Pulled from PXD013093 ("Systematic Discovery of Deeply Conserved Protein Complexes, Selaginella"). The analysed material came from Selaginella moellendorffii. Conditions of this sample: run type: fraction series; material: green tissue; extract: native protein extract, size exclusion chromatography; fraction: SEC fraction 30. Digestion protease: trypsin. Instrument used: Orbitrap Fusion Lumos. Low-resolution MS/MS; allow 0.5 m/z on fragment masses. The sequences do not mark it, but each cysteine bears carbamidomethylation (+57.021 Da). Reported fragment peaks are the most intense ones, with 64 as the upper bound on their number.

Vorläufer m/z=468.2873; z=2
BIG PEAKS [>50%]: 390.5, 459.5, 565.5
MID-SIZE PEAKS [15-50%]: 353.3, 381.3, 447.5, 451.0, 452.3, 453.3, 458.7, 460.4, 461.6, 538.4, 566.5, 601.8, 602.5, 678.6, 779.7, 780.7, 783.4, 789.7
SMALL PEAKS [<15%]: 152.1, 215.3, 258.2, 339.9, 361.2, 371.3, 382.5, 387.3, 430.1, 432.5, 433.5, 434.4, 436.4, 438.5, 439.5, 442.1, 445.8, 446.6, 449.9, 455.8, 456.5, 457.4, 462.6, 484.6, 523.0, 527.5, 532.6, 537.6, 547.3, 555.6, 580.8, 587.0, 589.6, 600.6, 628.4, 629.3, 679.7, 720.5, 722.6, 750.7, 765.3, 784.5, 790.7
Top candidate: GVTILAPHK (0.99)
Mass error: +0.0 ppm | Share of listed intensity explained: 54% | Bond coverage: 6 of 8 | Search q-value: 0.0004
Peak assignments: {"parent-H2O++": 459.5, "y7++": 390.5, "y5": 565.5, "y4": 452.3, "y7": 779.7, "y6": 678.6, "y5 M+1": 566.5, "y7 M+1": 780.7, "b4-H2O": 353.3, "y3": 381.3, "b8": 789.7, "y4 M+1": 453.3, "b6-H2O": 537.6, "b3": 258.2, "y6 M+1": 679.7, "b5": 484.6, "b8 M+1": 790.7, "b4": 371.3, "b6": 555.6, "y6++": 339.9, "a6": 527.5}